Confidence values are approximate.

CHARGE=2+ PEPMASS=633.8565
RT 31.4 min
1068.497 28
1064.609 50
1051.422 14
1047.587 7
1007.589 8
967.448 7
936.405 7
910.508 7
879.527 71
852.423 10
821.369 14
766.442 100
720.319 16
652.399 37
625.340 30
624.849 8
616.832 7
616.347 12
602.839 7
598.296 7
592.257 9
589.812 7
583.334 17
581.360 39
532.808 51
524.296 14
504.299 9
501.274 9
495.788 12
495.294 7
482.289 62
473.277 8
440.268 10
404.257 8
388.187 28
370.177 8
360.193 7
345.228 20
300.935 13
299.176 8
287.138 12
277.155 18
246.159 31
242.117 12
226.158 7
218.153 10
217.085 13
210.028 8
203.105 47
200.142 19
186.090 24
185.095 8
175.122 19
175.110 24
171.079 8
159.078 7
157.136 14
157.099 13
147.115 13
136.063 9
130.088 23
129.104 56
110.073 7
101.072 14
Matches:
  TTGQLNAVHVAR | almost certain, 99%
Chemical formula: C53H91N19O17; Calculated mass: 1265.6840 Da; Mass error: +11.4 ppm; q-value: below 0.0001; Measured neutral mass: 1265.698 Da
Interpreted peaks: 101.07 Imm-Q, 110.07 Imm-H, 159.08 internal-TG, 175.11 a2, 175.12 y1, 185.10 b2-H2O, 186.09 internal-GQ, 203.11 b2, 242.12 b3-H2O, 246.16 y2, 287.14 internal-TGQ, 299.18 internal-GQL, 345.23 y3, 360.19 a4, 370.18 b4-H2O, 388.19 b4, 440.27 y8²⁺, 473.28 a5, 482.29 y4, 495.79 y9-NH3²⁺, 501.27 b5, 504.30 y9²⁺, 524.30 y10-NH3²⁺, 532.81 y10²⁺, 581.36 y5, 583.33 y11²⁺, 598.30 b6-NH3, 624.85 precursor-H2O²⁺, 625.34 precursor-NH3²⁺, 652.40 y6, 766.44 y7, 879.53 y8, 1007.59 y9, 1047.59 y10-NH3, 1064.61 y10

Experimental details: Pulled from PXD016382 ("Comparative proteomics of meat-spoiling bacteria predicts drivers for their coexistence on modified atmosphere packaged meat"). Experimental condition: material: bacterial cells; medium: meat simulation medium; time: exponential growth phase. Enzyme used for proteolysis: trypsin. Instrument used: Q Exactive HF-X. Fragmentation used: HCD.